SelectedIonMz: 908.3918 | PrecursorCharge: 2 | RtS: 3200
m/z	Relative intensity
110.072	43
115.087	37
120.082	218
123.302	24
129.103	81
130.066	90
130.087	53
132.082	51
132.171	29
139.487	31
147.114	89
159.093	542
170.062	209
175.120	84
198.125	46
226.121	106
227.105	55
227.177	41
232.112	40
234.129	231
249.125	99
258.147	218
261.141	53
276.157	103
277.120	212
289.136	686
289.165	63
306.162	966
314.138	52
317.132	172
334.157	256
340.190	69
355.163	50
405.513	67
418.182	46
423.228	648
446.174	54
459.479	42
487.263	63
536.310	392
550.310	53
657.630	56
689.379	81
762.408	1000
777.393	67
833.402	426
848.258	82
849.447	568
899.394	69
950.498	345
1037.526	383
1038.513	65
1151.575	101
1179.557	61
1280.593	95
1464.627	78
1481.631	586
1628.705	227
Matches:
#1 [Acetyl]-WFEC[Carbamidomethyl]NSTSPELFEK (0.90)
Mods: acetylation on the N-terminus and carbamidomethylation on C4; Chemical formula: C82H114N18O27S; Monoisotopic mass: 1814.7822 Da; Mass error: -7.2 ppm; Bond coverage: 9 of 13; Protein match: Tigger transposable element-derived protein 3 (TIGD3, Q6B0B8); Organism: Homo sapiens
Annotated peaks:
- 120.08: imm(F)
- 129.10: y1-H2O+
- 130.09: y1-NH3+
- 147.11: y1+
- 159.09: imm(W)
- 227.11: internal PE
- 249.13: internal FE-CO
- 258.15: y2-H2O+
- 276.16: y2+
- 277.12: internal FE
- 314.14: internal SPE
- 340.19: internal PEL
- 423.23: y3+
- 536.31: y4+
- 762.41: y6+
- 849.45: y7+
- 899.39: p-H2O++
- 950.50: y8+
- 1037.53: y9+
- 1151.58: y10+

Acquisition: The sample originates from Homo sapiens. Proteolysis was carried out with trypsin. Peptide fragmentation: HCD.